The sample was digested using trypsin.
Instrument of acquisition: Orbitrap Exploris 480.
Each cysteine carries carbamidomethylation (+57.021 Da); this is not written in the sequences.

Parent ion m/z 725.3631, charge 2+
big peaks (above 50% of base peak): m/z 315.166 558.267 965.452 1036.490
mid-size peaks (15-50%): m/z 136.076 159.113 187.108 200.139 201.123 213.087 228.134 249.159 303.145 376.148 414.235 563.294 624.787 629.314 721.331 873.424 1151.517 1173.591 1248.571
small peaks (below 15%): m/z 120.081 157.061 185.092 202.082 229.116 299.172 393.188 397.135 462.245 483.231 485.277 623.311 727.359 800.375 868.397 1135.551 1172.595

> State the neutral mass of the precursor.
Neutral mass: 1448.712 Da; formula: (m/z − 1.00728) × 2.

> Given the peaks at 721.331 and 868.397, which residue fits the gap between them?
Gap: 147.066 | Match: phenylalanine (F) | Residue mass: 147.068

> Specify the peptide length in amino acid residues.
13 amino acid residues.

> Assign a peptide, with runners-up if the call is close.
SVQVAPFYPGTHF
Confidence in the match: 99%

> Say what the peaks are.
| m/z | ion |
|---|---|
| 558.267 | y5 |
| 315.166 | b3 |
| 965.452 | y8 |
| 1036.490 | y9 |
| 159.113 | a2 |
| 187.108 | b2 |
| 136.076 | Imm-Y |
| 721.331 | y6 |
| 414.235 | b4 |
| 228.134 | int. VQ |
| 303.145 | y2 |
| 200.139 | int. VQ-CO |
| 299.172 | int. QVA |
| 120.081 | Imm-F |
| 1135.551 | y10 |
| 393.188 | int. PGTH |
| 485.277 | b5 |
| 868.397 | y7 |
| 483.231 | y8^2 |
| 623.311 | y11-H2O^2 |

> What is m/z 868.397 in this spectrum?
The peak at m/z 868.397 belongs to y7, i.e. the last 7 residues (FYPGTHF), charge 1+.